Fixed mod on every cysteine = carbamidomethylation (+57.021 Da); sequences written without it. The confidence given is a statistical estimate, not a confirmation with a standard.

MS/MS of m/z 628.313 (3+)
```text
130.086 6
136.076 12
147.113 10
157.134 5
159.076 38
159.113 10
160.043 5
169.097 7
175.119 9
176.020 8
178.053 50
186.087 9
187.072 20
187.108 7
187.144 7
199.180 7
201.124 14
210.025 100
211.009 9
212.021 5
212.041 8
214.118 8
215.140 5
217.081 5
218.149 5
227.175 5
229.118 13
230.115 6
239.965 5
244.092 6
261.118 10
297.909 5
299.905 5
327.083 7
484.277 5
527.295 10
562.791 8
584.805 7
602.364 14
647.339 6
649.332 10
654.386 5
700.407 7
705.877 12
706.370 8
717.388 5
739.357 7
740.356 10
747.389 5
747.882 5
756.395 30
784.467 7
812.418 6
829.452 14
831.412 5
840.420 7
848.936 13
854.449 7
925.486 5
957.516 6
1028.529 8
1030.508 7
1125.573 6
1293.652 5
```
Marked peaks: y1 (147.11) | y2 (218.15) | y5 (602.36) | y6 (717.39) | y7 (854.45) | y8 (925.49) | y9²⁺ (527.30) | y10²⁺ (584.81) | y11²⁺ (649.33) | y12²⁺ (705.88) | y13²⁺ (756.40) | y15²⁺ (848.94) | b2 (187.07) | b3 (244.09) | y1-NH3 (130.09) | y2-NH3 (201.12) | y13-H2O²⁺ (747.39) | y13-NH3²⁺ (747.88) | y15-NH3²⁺ (840.42) | a2 (159.08)
Peptide: DAGQTIEDKAHDVREAK
Estimated confidence: high, 99%
Mods: none | Chemical formula: C77H127N25O30 | Calculated monoisotopic mass: 1881.9181 Da | Intensity explained: 34% | Backbone bonds with an ion: 13 of 16 | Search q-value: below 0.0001 | Neutral mass: 1881.917 Da

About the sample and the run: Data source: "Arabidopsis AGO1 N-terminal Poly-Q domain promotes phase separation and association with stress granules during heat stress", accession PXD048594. Sample origin: Arabidopsis thaliana. Experimental condition: material: seedlings, GFP immunoprecipitate. The sample was digested using trypsin. What were the spectra measured on? Q Exactive Plus.